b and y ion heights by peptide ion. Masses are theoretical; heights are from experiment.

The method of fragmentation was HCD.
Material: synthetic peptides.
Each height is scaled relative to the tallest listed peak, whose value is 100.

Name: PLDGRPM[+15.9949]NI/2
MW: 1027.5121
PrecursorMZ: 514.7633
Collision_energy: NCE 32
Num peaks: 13
132.102 2 y1
211.144 20 b2
246.145 3 y2
326.171 9 b3
392.195 2 b7 2+
449.216 3 b8 2+
490.233 7 y4
539.294 6 b5
703.356 29 y6
783.382 3 b7
818.383 100 y7
897.425 2 b8
931.467 59 y8

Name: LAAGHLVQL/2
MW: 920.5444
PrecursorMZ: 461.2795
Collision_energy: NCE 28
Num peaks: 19
132.102 42 y1
185.128 86 b2
225.627 1 b5 2+
256.166 4 b3
260.160 25 y2
282.169 8 b6 2+
331.703 10 b7 2+
359.229 3 y3
395.732 15 b8 2+
404.737 1 y8 2+
450.246 43 b5
472.313 2 y4
563.330 57 b6
609.372 7 y5
662.398 100 b7
666.393 9 y6
737.430 69 y7
790.457 54 b8
808.468 53 y8

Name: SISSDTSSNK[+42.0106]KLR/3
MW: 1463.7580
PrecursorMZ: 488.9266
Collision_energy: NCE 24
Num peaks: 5
201.123 10 b2
488.283 5 y8 2+
545.796 4 y9 2+
589.312 8 y10 2+
632.828 100 y11 2+

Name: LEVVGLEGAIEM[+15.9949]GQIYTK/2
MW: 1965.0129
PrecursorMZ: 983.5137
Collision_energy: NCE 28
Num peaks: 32
147.113 13 y1
243.134 78 b2
248.160 24 y2
342.202 98 b3
411.224 52 y3
441.271 16 b4
498.292 30 b5
524.308 25 y4
611.376 21 b6
652.366 4 y5
709.388 22 y6
734.871 6 y13 2+
740.419 19 b7
763.382 9 y14 2+
797.440 9 b8
812.916 22 y15 2+
856.423 27 y7
862.450 12 y16 2+
868.477 25 b9
981.562 12 b10
985.466 61 y8
1098.550 43 y9
1110.604 3 b11
1169.587 22 y10
1226.609 100 y11
1257.640 4 b12
1355.651 64 y12
1442.720 4 b14
1468.735 13 y13
1525.757 57 y14
1555.804 4 b15
1624.825 10 y15

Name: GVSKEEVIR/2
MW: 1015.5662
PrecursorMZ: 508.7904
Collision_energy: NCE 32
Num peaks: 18
157.097 20 b2
175.119 24 y1
244.129 6 b3
288.203 6 y2
372.224 2 b4
387.229 20 y6 2+
387.271 11 y3
421.735 10 b8 2+
430.745 69 y7 2+
480.280 5 y8 2+
501.267 5 b5
516.314 34 y4
630.309 2 b6
645.357 100 y5
729.378 3 b7
773.452 24 y6
842.462 6 b8
860.484 73 y7

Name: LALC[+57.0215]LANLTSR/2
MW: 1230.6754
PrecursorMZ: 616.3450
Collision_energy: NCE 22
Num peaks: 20
185.128 29 b2
262.151 13 y2
298.213 19 b3
363.199 19 y3
458.243 23 b4
467.742 19 y8 2+
476.283 10 y4
524.284 100 y9 2+
559.803 10 y10 2+
571.327 19 b5
590.326 29 y5
642.364 10 b6
661.363 61 y6
756.407 3 b7
774.447 48 y7
869.491 6 b8
934.477 61 y8
970.539 6 b9
1047.562 23 y9
1118.599 6 y10

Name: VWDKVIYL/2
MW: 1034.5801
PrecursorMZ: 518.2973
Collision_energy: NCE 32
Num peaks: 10
132.102 69 y1
286.155 48 b2
295.165 100 y2
401.182 22 b3
529.277 89 b4
628.345 79 b5
741.429 78 b6
750.440 66 y6
904.493 22 b7
936.519 44 y7

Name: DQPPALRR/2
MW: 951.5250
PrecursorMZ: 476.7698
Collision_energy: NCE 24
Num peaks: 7
175.119 4 y1
244.093 8 b2
355.227 39 y6 2+
419.256 100 y7 2+
612.394 4 y5
709.447 7 y6
778.421 2 b7

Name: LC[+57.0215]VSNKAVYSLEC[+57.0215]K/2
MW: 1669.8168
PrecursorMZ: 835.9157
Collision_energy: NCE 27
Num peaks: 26
147.113 20 y1
274.122 83 b2
307.143 100 y2
373.190 15 b3
436.186 30 y3
460.222 12 b4
549.270 15 y4
636.302 51 y5
649.824 14 y11 2+
699.358 61 y12 2+
702.360 18 b6
773.397 32 b7
779.374 55 y13 2+
799.365 65 y6
872.466 40 b8
898.434 43 y7
969.471 80 y8
1035.529 23 b9
1097.566 32 y9
1122.561 10 b10
1211.609 18 y10
1235.645 11 b11
1298.641 57 y11
1364.688 33 b12
1397.709 48 y12
1524.719 9 b13

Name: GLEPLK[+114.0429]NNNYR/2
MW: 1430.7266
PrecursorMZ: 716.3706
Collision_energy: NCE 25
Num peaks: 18
171.113 8 b2
175.119 2 y1
300.155 3 b3
338.182 1 y2
452.225 1 y3
461.728 1 y6 2+
518.270 1 y7 2+
566.268 3 y4
566.797 100 y8 2+
631.318 9 y9 2+
680.311 11 y5
687.860 2 y10 2+
752.430 3 b6
922.449 8 y6
1035.533 2 y7
1132.586 23 y8
1257.622 1 b10
1261.628 2 y9

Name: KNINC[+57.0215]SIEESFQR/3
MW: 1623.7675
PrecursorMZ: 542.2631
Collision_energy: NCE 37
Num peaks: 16
175.119 32 y1
235.640 6 b4 2+
303.178 18 y2
315.655 2 b5 2+
356.229 16 b3
450.246 18 y3
470.272 9 b4
537.278 58 y4
630.303 12 b5
666.321 59 y5
717.335 25 b6
795.363 100 y6
830.419 9 b7
908.447 15 y7
959.461 3 b8
995.479 3 y8

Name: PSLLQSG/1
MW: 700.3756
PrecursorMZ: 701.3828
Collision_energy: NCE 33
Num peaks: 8
185.092 27 b2
291.130 14 y3
298.176 100 b3
404.214 5 y4
411.260 35 b4
517.298 2 y5
539.319 18 b5
626.351 5 b6

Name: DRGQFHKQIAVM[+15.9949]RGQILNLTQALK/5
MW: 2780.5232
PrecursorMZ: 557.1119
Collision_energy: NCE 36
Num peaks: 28
147.113 44 y1
230.150 2 y4 2+
260.197 15 y2
272.135 2 b2
280.674 3 y5 2+
331.234 16 y3
337.216 1 y6 2+
371.175 6 b6 2+
394.544 3 b10 3+
435.222 40 b7 2+
457.215 5 b4
459.293 22 y4
499.252 31 b8 2+
547.619 5 b14 3+
555.794 16 b9 2+
560.340 44 y5
590.306 100 b15 3+
591.312 35 b10 2+
628.000 51 b16 3+
640.847 4 b11 2+
665.695 17 b17 3+
673.424 14 y6
703.709 23 b18 3+
741.343 12 b6
787.467 21 y7
869.438 2 b7
884.955 15 b15 2+
941.497 3 b16 2+

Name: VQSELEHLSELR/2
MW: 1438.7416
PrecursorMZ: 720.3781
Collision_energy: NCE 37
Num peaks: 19
175.119 22 y1
228.134 36 b2
288.203 44 y2
315.166 9 b3
377.714 15 y6 2+
417.246 3 y3
444.209 2 b4
504.278 34 y4
606.815 10 y10 2+
617.362 35 y5
670.844 3 y11 2+
754.421 67 y6
823.394 3 b7
883.463 50 y7
936.479 3 b8
996.547 41 y8
1125.590 20 y9
1212.622 100 y10
1340.680 4 y11